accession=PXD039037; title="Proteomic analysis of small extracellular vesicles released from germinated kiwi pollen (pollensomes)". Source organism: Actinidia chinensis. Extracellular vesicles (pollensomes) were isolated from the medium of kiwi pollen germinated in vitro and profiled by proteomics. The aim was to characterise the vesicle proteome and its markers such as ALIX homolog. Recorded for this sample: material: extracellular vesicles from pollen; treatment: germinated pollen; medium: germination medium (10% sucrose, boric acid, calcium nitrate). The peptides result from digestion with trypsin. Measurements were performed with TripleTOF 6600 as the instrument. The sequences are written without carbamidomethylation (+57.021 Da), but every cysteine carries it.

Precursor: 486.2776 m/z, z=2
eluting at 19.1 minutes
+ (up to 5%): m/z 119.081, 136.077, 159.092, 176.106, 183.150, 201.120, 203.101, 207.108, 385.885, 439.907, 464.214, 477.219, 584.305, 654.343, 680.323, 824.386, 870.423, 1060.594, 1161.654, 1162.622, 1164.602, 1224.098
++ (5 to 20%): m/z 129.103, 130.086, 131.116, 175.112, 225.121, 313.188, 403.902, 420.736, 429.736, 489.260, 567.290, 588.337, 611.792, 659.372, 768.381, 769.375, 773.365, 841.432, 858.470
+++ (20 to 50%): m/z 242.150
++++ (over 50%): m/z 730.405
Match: LQAAVENVK (99%)
Mods: none
Chemical formula: C42H74N12O14
Calculated mass: 970.5447 Da
Mass error: -4.2 ppm
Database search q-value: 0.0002
From protein: Beta-galactosidase (CEY00_Acc10802, A0A2R6R6X2)
Measured neutral mass: 970.541 Da
Order taken from the database: E6-K9
Peak assignments: 489.260 y4, 588.337 y5, 659.372 y6, 730.405 y7, 858.470 y8, 429.736 y8^2, 242.150 b2, 313.188 b3, 129.103 y1-H2O, 130.086 y1-NH3, 841.432 y8-NH3, 420.736 y8-H2O^2, 225.121 b2-NH3